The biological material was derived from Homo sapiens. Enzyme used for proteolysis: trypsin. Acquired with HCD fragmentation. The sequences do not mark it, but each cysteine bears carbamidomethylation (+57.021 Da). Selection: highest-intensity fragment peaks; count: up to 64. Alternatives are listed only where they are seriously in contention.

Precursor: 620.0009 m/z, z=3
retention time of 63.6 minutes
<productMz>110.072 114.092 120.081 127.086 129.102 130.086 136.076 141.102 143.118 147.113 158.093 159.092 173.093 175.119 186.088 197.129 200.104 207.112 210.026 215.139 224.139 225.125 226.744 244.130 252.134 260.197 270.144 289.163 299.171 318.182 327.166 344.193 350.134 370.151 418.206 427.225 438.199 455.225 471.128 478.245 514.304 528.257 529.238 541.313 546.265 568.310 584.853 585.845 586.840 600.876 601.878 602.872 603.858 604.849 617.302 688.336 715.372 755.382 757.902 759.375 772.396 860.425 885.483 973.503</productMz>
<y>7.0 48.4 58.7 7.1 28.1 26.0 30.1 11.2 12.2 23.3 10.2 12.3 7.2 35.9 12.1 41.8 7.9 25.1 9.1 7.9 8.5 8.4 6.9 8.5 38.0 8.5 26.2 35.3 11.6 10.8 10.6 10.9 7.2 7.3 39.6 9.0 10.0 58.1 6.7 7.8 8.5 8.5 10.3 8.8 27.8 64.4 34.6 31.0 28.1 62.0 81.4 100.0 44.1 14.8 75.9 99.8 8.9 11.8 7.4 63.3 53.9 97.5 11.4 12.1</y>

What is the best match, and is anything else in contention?
[Acetyl]-VQGQLFGILTAAAQEGGR
Estimated confidence: very strong

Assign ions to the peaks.
114.092 [a1]; 120.081 [immonium F]; 158.093 [y1-NH3]; 173.093 [int TA]; 175.119 [y1]; 186.088 [int QG]; 197.129 [int LT-H2O]; 200.104 [int AQ]; 215.139 [int LT]; 244.130 [int TAA]; 252.134 [b2-H2O]; 270.144 [b2]; 289.163 [y3]; 299.171 [a3]; 318.182 [int LFG]; 327.166 [b3]; 418.206 [y4]; 438.199 [b4-NH3]; 455.225 [b4]; 478.245 [y10-H2O²⁺]; 528.257 [y5-H2O]; 529.238 [y5-NH3]; 546.265 [y5]; 568.310 [b5]; 617.302 [y6]; 688.336 [y7]; 715.372 [b6]; 755.382 [b7-NH3]; 757.902 [y15-NH3²⁺]; 759.375 [y8]; 772.396 [b7]; 860.425 [y9]; 885.483 [b8]; 973.503 [y10]